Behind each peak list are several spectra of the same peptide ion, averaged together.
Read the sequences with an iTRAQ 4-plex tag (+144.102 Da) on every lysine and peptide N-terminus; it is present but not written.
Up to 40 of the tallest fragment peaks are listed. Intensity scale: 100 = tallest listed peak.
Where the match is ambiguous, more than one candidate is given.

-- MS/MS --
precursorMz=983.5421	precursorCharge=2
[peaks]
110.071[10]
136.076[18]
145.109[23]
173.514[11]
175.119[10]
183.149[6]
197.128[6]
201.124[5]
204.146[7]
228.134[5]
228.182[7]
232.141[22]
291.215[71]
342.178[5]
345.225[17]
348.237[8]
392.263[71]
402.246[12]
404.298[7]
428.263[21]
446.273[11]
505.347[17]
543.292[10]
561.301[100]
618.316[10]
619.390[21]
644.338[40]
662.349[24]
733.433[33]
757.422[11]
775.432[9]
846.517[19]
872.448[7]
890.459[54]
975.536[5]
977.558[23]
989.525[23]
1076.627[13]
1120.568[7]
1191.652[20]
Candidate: SLTDTIDVMINNITK
Certainty: secure, 99%
Other possibilities: nothing close
Modifications: only the fixed ones
Bond coverage: 14 of 14
Stretches of unproven order: none
Peak annotations:
145.109 cleaved tag
204.146 a_1+
228.134 int. IN
232.141 b_1+
291.215 y_1+
342.178 int. INN
345.225 b_2+
392.263 y_2+
428.263 b_3-H2O+
446.273 b_3+
505.347 y_3+
543.292 b_4-H2O+
561.301 b_4+
619.390 y_4+
644.338 b_5-H2O+
662.349 b_5+
733.433 y_5+
757.422 b_6-H2O+
775.432 b_6+
846.517 y_6+
872.448 b_7-H2O+
890.459 b_7+
977.558 y_7+
989.525 b_8+
1076.627 y_8+
1120.568 b_9+
1191.652 y_9+

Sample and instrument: Organism of origin: Plasmodium falciparum. Dissociation method: HCD.